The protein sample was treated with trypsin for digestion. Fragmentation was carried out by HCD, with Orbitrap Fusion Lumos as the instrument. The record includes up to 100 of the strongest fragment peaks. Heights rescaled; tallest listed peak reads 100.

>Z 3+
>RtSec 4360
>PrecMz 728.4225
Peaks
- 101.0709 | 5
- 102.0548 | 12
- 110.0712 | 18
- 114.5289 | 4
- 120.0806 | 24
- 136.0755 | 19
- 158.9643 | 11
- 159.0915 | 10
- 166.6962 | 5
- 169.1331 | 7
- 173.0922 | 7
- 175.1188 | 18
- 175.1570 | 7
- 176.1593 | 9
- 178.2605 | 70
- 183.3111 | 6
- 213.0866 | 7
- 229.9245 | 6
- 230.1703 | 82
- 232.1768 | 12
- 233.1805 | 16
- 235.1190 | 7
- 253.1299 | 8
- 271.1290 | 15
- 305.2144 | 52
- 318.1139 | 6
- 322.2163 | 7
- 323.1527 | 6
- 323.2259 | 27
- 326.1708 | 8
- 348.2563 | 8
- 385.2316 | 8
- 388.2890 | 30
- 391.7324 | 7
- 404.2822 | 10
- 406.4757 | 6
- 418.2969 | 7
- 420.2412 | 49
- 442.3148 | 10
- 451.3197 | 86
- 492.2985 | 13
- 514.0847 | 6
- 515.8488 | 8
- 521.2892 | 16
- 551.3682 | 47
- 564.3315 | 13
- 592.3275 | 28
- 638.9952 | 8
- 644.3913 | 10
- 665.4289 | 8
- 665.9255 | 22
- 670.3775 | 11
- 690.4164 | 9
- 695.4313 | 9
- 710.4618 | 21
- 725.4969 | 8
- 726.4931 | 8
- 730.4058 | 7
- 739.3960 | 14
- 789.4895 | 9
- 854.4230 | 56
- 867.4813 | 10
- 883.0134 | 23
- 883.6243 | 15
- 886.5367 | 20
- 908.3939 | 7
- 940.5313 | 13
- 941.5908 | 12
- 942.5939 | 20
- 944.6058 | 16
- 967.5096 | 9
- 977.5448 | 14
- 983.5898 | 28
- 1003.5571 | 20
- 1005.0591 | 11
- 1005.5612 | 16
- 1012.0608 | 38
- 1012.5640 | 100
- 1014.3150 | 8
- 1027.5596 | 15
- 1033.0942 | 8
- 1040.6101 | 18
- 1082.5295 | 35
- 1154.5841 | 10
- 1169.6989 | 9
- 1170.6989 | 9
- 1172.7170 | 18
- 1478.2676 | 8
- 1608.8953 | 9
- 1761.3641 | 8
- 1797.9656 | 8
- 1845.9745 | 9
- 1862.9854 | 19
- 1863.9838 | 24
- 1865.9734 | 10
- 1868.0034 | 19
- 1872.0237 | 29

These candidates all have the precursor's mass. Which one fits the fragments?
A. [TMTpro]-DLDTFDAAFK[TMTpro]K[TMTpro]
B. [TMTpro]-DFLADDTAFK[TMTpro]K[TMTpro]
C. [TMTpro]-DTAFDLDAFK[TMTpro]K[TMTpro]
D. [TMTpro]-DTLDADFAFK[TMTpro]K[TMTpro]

Best fit: C
Matched b and y ions per candidate: 8 for A, 7 for B, 13 for C and 8 for D.

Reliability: confident
Fragment ions:
* 120.0806 = imm F
* 305.2144 = intact tag
* 420.2412 = b1
* 442.3148 = y2^2
* 451.3197 = y1
* 515.8488 = y3^2
* 521.2892 = b2
* 551.3682 = y4^2
* 564.3315 = a3
* 592.3275 = b3
* 665.4289 = y6^2
* 739.3960 = b4
* 854.4230 = b5
* 883.6243 = y2
* 967.5096 = b6
* 1082.5295 = b7